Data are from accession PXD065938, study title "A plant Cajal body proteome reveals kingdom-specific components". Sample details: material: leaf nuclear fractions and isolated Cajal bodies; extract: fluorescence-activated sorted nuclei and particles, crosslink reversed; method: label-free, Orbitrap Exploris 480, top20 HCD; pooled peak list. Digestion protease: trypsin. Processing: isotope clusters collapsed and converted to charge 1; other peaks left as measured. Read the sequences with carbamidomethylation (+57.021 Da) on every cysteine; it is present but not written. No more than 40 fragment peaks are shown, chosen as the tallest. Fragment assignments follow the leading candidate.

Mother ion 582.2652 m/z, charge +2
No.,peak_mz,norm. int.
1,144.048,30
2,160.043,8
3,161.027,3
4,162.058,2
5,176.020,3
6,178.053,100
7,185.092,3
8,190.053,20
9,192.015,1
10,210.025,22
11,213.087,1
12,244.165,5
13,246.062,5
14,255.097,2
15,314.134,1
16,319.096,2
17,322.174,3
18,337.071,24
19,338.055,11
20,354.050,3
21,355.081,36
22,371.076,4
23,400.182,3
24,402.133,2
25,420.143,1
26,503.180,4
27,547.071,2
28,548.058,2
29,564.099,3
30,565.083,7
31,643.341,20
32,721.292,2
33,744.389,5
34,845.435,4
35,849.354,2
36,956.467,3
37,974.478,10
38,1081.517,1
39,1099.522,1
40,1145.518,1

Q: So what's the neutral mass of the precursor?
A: 1162.516 Da, which is the difference m/z − 1.00728 multiplied by 2.

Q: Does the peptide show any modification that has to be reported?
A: Yes. Modification list: acetylation on the N-terminus and oxidation on M1.

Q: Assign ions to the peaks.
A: a1 = 162.058; b1 = 190.053; y2 = 244.165; b2-CH4SO = 255.097; b2 = 319.096; y6++ = 322.174; int(PSSQ) = 400.182; b3-H2O = 402.133; b3 = 420.143; b4-H2O = 503.180; y6 = 643.341; y7 = 744.389; y8 = 845.435; y9-H2O = 956.467; y9 = 974.478

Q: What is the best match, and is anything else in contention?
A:
#1 (ac)-M(ox)ETTPSSQPK (secure, 99%)

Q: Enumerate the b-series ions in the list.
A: b1, b2 and b3.